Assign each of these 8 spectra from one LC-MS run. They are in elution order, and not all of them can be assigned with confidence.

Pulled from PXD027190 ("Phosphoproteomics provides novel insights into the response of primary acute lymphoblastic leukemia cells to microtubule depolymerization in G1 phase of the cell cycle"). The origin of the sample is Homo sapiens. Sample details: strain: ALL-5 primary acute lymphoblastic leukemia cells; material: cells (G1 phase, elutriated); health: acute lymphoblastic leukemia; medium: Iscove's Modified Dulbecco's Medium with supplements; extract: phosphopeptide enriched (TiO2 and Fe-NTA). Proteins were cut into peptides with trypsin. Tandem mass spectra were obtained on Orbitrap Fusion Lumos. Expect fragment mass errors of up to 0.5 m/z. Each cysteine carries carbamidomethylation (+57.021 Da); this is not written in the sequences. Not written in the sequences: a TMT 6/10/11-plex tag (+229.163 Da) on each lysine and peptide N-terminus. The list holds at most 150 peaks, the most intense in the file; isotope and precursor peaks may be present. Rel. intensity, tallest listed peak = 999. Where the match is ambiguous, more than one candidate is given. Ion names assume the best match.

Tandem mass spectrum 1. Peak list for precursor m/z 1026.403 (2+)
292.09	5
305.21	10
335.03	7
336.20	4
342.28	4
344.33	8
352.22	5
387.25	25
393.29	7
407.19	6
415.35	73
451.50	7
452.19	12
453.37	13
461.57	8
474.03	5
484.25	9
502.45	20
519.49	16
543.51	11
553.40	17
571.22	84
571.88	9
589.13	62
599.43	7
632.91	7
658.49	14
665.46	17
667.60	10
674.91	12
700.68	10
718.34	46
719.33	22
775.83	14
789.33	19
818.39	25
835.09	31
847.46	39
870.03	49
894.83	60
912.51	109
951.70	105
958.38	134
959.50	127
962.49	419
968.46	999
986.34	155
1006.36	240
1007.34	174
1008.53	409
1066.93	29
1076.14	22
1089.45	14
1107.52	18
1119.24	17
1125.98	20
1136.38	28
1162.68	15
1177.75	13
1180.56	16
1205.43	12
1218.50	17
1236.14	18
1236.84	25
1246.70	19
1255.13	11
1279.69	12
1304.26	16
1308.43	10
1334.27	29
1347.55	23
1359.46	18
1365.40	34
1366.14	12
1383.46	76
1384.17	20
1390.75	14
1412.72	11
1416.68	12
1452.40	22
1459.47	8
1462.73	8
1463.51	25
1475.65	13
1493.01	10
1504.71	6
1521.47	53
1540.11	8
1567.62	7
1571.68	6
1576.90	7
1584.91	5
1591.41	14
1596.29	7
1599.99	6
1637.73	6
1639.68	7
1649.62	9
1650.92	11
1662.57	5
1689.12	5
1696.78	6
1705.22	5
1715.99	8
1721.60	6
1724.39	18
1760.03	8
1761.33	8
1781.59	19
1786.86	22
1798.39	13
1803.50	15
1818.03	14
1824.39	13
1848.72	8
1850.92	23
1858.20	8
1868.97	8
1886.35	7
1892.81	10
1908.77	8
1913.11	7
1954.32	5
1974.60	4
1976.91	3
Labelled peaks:
- 387.25: a3
- 415.35: b3
- 571.22: b5-H3PO4
- 589.13: y5
- 718.34: y6
- 719.33: y6 M+1
- 818.39: b7-H3PO4
- 847.46: y7
- 958.38: y8-H2O
- 1076.14: b8
- 1136.38: y9
- 1334.27: b10
- 1383.46: y11
- 1452.40: y12-H3PO4
- 1463.51: b11
Peptide call: GGASS[Phospho]SCCEEEQTQGR (confidence 95%)
Taxon: Homo sapiens

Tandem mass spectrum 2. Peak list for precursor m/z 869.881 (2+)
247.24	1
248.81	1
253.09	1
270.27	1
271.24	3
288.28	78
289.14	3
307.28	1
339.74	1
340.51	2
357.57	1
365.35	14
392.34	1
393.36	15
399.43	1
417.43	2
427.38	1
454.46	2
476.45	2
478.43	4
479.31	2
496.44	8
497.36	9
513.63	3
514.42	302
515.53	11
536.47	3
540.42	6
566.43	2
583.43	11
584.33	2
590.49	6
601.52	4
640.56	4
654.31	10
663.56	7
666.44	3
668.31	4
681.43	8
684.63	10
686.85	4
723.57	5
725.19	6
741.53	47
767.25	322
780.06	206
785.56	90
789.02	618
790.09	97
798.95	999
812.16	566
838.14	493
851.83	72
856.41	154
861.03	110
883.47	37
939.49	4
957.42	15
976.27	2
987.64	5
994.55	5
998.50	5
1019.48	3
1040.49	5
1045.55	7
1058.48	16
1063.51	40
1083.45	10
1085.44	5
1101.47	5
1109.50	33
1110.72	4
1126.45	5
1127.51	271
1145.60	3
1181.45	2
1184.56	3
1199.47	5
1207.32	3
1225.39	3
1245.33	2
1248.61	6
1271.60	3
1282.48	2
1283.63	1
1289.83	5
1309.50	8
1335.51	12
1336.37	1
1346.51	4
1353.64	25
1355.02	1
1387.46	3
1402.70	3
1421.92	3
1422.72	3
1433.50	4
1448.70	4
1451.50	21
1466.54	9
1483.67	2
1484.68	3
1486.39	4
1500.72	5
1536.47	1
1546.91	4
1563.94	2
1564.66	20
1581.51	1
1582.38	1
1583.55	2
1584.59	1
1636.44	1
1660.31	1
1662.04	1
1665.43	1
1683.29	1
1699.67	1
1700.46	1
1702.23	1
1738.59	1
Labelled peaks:
- 288.28: y2
- 514.42: y4
- 515.53: y4 M+1
- 741.53: b4
- 785.56: y7-H3PO4
- 856.41: b5
- 861.03: precursor-H2O^2
- 883.47: y7
- 1127.51: b8-H3PO4
- 1248.61: y11-H3PO4
- 1353.64: b10-H3PO4
- 1451.50: b10
Peptide call: YM[Oxidation]NSDTTS[Phospho]PELR (confidence 98%)
Taxon: Homo sapiens

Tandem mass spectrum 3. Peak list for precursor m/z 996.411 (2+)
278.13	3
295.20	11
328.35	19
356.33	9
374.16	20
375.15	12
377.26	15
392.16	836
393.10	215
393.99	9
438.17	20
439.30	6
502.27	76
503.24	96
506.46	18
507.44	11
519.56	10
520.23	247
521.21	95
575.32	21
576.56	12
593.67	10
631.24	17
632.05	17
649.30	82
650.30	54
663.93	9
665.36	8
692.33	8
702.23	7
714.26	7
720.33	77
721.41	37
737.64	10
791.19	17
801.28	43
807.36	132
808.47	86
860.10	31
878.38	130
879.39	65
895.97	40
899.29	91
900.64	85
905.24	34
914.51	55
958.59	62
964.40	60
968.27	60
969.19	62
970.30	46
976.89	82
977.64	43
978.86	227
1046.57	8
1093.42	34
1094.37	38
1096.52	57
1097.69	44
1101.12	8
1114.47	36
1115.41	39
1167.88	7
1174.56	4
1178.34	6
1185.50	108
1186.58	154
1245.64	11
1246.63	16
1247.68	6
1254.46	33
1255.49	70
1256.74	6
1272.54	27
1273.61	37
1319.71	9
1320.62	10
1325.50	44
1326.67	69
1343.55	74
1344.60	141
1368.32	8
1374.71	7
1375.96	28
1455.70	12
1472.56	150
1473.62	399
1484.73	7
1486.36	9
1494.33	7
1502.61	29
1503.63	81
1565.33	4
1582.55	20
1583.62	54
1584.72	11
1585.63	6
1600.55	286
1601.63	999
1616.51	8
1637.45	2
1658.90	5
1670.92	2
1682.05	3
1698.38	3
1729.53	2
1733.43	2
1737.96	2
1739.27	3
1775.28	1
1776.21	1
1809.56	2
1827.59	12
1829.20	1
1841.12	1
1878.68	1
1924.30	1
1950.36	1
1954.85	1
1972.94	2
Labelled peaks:
- 392.16: y3
- 393.10: y3 M+1
- 502.27: y4-H2O
- 503.24: y4-NH3
- 520.23: y4
- 521.21: y4 M+1
- 575.32: b3-H3PO4
- 649.30: y5
- 720.33: y6
- 721.41: y6 M+1
- 801.28: b5-H3PO4
- 807.36: y7
- 808.47: y7 M+1
- 878.38: y8
- 879.39: y8 M+1
- 899.29: b5
- 968.27: b6-H2O
- 1093.42: y10
- 1096.52: b7-H2O
- 1097.69: b7-H2O M+1
- 1114.47: b7
- 1174.56: b9-H3PO4
- 1185.50: b8
- 1245.64: b10-H3PO4
- 1254.46: b9-H2O
- 1255.49: b9-NH3
- 1272.54: b9
- 1325.50: b10-H2O
- 1326.67: b10-NH3
- 1343.55: b10
- 1374.71: b11-H3PO4
- 1472.56: b11
- 1502.61: b12-H3PO4
- 1583.62: b12-NH3
- 1584.72: b12-NH3 M+1
- 1600.55: b12
Peptide call: FES[Phospho]PESQASAEQPEM[Oxidation] (confidence 99%)
Taxon: Homo sapiens

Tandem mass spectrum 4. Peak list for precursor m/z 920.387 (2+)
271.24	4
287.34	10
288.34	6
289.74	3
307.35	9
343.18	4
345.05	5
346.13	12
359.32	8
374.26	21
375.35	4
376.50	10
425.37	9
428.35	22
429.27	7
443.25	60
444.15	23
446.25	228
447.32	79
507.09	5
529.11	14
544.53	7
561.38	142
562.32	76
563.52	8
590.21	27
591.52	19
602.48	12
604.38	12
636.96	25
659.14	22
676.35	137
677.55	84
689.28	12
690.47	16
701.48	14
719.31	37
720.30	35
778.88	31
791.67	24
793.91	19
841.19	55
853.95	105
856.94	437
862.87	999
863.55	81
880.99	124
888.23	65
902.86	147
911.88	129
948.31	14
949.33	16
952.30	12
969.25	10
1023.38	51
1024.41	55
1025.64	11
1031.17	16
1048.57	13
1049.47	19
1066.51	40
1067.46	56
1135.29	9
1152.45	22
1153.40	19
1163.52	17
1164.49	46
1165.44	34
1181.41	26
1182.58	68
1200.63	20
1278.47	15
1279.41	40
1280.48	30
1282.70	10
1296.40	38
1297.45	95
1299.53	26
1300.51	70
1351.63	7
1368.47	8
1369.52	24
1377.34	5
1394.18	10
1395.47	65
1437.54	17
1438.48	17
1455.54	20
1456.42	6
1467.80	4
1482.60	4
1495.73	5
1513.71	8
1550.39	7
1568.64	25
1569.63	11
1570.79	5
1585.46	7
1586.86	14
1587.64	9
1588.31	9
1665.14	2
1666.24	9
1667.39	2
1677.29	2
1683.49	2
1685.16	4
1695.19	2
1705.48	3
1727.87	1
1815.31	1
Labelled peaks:
- 374.26: b2
- 375.35: b2 M+1
- 428.35: y4-H2O
- 443.25: b3-H3PO4
- 444.15: b3-H3PO4 M+1
- 446.25: y4
- 447.32: y4 M+1
- 561.38: y5
- 590.21: b4-H3PO4
- 676.35: y6
- 719.31: b5-H3PO4
- 1023.38: y9
- 1066.51: b8-H3PO4
- 1152.45: y10
- 1153.40: y10 M+1
- 1164.49: b8
- 1165.44: b8 M+1
- 1181.41: b9-H3PO4
- 1279.41: b9
- 1280.48: b9 M+1
- 1296.40: b10-H3PO4
- 1299.53: y11
- 1455.54: y13-H3PO4
- 1456.42: y13-H3PO4 M+1
Peptide call: GSS[Phospho]FEMTDDDSAIR (confidence 85%); GS[Phospho]SFEMTDDDSAIR (confidence 15%)
These differ only in where the modification sits.
Taxon: Homo sapiens

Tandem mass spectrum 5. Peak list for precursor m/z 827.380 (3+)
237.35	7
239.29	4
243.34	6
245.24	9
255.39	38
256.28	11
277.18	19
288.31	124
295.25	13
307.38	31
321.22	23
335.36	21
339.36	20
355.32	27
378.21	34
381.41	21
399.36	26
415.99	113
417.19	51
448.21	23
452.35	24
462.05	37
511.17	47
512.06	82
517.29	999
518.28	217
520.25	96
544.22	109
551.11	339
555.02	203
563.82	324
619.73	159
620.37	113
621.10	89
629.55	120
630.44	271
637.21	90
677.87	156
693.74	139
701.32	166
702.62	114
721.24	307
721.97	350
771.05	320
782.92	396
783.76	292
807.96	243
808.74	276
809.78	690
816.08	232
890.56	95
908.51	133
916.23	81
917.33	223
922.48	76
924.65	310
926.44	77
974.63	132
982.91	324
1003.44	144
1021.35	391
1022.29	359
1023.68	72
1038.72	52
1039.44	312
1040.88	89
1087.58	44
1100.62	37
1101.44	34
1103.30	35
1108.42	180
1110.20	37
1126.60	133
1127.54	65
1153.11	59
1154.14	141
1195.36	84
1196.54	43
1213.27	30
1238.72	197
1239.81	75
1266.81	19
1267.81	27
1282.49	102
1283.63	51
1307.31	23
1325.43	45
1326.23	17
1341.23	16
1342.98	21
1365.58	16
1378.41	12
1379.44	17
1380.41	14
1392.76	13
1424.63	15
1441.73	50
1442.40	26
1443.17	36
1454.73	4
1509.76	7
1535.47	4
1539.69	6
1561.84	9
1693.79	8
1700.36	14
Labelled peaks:
- 288.31: y2
- 399.36: y3-NH3
- 517.29: y4
- 518.28: y4 M+1
- 520.25: b8^2
- 544.22: b4-H3PO4
- 551.11: y10^2
- 563.82: b9^2
- 630.44: y5
- 677.87: y12^2
- 701.32: y6
- 721.24: y13^2
- 771.05: y14^2
- 890.56: b15^2
- 922.48: b7-H2O
- 982.91: b17^2
- 1003.44: y9 or y18^2
- 1021.35: b8-H2O
- 1039.44: b8
- 1100.62: y10
- 1108.42: b9-H2O
- 1126.60: b9
- 1127.54: b9 M+1
- 1267.81: y11
- 1282.49: b11-H3PO4
- 1283.63: b11-H3PO4 M+1
- 1441.73: y13
Peptide call: TGSS[Phospho]PNSVSSS[Phospho]PTNSAITQLR (confidence 60%); TGS[Phospho]SPNSVSSS[Phospho]PTNSAITQLR (confidence 20%); T[Phospho]GSSPNSVSSS[Phospho]PTNSAITQLR (confidence 10%)
These differ only in where the modification sits.
Taxon: Homo sapiens

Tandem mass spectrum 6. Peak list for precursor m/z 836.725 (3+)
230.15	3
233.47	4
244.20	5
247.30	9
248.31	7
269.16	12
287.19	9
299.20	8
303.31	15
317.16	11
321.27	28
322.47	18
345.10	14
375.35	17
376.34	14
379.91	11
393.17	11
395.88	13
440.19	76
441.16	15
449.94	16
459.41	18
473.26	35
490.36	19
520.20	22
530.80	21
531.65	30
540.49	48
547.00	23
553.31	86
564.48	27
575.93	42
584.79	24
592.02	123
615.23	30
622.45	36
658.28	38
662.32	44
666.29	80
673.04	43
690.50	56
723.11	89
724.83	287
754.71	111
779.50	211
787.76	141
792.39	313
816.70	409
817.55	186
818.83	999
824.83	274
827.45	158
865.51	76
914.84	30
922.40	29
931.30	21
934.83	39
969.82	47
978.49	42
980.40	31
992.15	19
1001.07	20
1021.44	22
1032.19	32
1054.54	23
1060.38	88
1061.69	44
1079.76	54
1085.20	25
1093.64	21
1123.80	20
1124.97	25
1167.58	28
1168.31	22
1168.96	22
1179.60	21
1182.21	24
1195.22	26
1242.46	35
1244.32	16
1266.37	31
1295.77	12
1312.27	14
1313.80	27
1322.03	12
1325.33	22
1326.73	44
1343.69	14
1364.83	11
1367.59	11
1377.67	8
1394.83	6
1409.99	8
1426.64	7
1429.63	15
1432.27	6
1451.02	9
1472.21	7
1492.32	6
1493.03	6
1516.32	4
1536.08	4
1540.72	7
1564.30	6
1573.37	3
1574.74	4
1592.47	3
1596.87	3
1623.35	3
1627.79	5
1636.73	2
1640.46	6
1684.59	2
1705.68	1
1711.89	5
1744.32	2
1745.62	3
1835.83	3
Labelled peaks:
- 440.19: y3
- 441.16: y3 M+1
- 473.26: b3-H3PO4
- 540.49: y9^2
- 553.31: y4
- 584.79: b10-H3PO4^2
- 658.28: b4
- 666.29: b11-H3PO4^2 or y5
- 779.50: y6
- 787.76: y13-H2O^2 or y13-NH3^2
- 816.70: b14-H3PO4^2
- 865.51: b14^2
- 1054.54: b18-H3PO4^2
- 1061.69: y9-H2O
- 1079.76: y9
- 1167.58: b19^2
- 1266.37: b10
- 1313.80: y11
Peptide call: SS[Phospho]SSGSDDYAYTQALLLHQR (confidence 35%); SSS[Phospho]SGSDDYAYTQALLLHQR (confidence 35%); SSSS[Phospho]GSDDYAYTQALLLHQR (confidence 15%); S[Phospho]SSSGSDDYAYTQALLLHQR (confidence 5%)
These differ only in where the modification sits.
Taxon: Homo sapiens

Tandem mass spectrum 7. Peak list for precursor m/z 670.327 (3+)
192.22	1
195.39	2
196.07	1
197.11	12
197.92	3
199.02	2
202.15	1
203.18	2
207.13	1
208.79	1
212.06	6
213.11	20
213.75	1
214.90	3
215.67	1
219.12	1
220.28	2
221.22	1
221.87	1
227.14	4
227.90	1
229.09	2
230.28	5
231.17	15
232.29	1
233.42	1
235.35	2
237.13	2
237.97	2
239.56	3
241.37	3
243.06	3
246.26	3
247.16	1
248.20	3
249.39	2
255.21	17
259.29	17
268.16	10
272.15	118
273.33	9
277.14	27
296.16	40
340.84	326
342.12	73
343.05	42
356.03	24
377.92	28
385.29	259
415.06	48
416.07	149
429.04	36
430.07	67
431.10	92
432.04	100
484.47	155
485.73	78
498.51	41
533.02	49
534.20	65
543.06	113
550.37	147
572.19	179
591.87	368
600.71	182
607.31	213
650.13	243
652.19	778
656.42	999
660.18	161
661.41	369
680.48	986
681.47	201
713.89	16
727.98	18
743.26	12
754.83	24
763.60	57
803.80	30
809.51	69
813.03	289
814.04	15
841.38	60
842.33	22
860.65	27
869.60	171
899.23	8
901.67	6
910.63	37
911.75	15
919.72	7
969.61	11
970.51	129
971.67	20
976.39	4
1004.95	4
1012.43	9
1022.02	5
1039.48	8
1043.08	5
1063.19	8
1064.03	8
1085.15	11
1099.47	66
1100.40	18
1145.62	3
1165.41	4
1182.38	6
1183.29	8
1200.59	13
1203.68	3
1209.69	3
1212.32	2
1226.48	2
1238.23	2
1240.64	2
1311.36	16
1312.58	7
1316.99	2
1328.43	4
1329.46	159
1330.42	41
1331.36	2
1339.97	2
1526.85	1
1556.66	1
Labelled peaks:
- 272.15: y2
- 340.84: y6^2
- 385.29: y3
- 484.47: y4
- 485.73: b6^2
- 550.37: b7^2
- 591.87: b8-H2O^2
- 600.71: b8^2
- 656.42: b9-H2O^2
- 680.48: y6
- 681.47: y6 M+1
- 763.60: b11^2
- 803.80: b12-H2O^2
- 809.51: y7
- 813.03: b12^2
- 841.38: b5
- 842.33: b5 M+1
- 860.65: b13-H2O^2
- 869.60: b13^2
- 910.63: y8
- 911.75: y8 M+1
- 970.51: b6
- 971.67: b6 M+1
- 1099.47: b7
- 1100.40: b7 M+1
- 1329.46: b9
- 1330.42: b9 M+1
Peptide call: SES[Phospho]DLEETEPVVIPR (confidence 75%); S[Phospho]ESDLEETEPVVIPR (confidence 20%)
These differ only in where the modification sits.
Taxon: Homo sapiens

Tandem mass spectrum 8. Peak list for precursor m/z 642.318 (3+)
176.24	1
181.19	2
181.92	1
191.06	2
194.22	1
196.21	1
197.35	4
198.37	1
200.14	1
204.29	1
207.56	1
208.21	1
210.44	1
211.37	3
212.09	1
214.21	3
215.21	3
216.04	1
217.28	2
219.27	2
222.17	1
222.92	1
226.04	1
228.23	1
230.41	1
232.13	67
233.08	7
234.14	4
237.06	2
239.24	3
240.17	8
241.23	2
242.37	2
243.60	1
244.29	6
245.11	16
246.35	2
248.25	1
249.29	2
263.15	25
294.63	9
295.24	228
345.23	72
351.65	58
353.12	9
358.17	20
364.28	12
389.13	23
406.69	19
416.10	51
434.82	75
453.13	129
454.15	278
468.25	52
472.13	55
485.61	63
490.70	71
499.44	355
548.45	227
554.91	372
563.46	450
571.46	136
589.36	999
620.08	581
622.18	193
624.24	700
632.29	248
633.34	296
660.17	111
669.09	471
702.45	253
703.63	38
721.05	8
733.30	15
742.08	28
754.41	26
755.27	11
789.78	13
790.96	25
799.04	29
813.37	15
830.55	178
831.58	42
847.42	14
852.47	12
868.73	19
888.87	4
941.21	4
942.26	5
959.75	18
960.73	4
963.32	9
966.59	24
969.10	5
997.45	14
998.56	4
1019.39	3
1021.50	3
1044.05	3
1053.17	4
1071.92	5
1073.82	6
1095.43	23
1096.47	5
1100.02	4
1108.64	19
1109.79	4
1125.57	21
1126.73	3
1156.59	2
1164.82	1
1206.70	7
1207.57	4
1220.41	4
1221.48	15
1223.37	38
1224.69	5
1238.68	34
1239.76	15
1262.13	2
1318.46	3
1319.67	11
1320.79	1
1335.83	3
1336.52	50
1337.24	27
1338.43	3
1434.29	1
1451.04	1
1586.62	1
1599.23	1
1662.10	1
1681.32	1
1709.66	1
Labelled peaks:
- 232.13: y2
- 295.24: y5^2
- 351.65: y6^2
- 416.10: y7^2
- 434.82: b6-H3PO4^2
- 499.44: b7-H3PO4^2
- 548.45: b7^2
- 563.46: b8-H3PO4^2
- 571.46: b3
- 589.36: y5
- 620.08: b9-H3PO4^2
- 660.17: b9-H2O^2
- 669.09: b9^2
- 702.45: y6
- 703.63: y6 M+1
- 754.41: b5-H3PO4
- 755.27: b5-H3PO4 M+1
- 830.55: y7
- 831.58: y7 M+1
- 966.59: b6
- 1095.43: b7
- 1096.47: b7 M+1
- 1125.57: b8-H3PO4
- 1126.73: b8-H3PO4 M+1
- 1238.68: b9-H3PO4
- 1239.76: b9-H3PO4 M+1
Peptide call: DLIS[Phospho]NNEQLPM[Oxidation]LGR (confidence 99%)
Taxon: Homo sapiens